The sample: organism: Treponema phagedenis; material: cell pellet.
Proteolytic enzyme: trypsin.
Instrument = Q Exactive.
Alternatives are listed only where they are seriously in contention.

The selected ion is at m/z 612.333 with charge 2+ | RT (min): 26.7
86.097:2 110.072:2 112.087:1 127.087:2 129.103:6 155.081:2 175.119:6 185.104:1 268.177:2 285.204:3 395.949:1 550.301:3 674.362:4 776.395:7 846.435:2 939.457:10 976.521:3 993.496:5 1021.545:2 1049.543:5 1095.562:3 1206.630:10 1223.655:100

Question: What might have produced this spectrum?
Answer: KRYPEVFER
Confidence: 0.99

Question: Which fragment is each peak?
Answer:
1223.655 parent+
939.457 y7+
776.395 y6+
175.119 y1+
1049.543 b8+
674.362 b5+
1095.562 y8+
550.301 y4+
285.204 b2+
268.177 b2-NH3+
1021.545 a8+
112.087 imm R-NH3